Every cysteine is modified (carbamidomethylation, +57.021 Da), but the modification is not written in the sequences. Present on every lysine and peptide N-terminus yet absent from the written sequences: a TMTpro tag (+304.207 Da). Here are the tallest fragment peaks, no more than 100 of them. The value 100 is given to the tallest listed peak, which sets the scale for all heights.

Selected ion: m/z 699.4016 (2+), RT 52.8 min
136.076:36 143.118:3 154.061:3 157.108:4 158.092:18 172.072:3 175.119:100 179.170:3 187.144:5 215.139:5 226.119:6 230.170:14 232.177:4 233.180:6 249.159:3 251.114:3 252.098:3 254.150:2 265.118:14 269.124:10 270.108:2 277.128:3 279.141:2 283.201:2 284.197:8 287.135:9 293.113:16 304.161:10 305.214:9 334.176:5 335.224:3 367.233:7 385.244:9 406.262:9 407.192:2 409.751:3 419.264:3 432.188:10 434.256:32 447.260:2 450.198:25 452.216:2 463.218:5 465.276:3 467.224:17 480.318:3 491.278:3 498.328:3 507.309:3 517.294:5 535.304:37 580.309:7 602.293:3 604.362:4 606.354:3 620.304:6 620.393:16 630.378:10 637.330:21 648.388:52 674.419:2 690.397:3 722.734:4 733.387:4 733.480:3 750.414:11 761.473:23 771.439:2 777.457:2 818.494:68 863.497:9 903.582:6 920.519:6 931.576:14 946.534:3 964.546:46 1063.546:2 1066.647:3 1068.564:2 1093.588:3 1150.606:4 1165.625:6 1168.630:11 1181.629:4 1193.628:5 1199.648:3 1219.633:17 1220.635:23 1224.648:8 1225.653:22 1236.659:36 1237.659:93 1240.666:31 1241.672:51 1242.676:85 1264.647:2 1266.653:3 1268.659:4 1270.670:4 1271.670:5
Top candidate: ETLIGIYER, confident, 99%
Modifications: only the fixed ones | From protein: IQ motif and SEC7 domain-containing protein 1 (Iqsec1, A0A0G2JUG7)
What each peak is:
immonium Y	136.076
y1-H2O	157.108
y1-NH3	158.092
y1	175.119
internal TL-CO	187.144
internal TL	215.139
internal YE-CO	265.118
internal LIG	284.197
y2-NH3	287.135
internal YE	293.113
y2	304.161
whole tag	305.214
internal GIY	334.176
internal TLIG	385.244
a1	406.262
b1	434.256
internal IGIY	447.260
y3-NH3	450.198
internal GIYE	463.218
y3	467.224
a2	507.309
b2-H2O	517.294
b2	535.304
y4	580.309
y5-NH3	620.304
a3	620.393
b3-H2O	630.378
y5	637.330
b3	648.388
parent-H2O^2	690.397
y6-NH3	733.387
a4	733.480
y6	750.414
b4	761.473
b5	818.494
y7	863.497
a6	903.582
b6	931.576
y8-H2O	946.534
y8	964.546

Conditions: Sampled organism(s): Rattus norvegicus. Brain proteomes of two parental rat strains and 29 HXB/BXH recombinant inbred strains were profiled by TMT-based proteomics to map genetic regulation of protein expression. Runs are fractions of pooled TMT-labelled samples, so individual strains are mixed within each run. Sample conditions: material: whole brain. The digest was prepared with trypsin. Data were collected with HCD fragmentation on Orbitrap Fusion.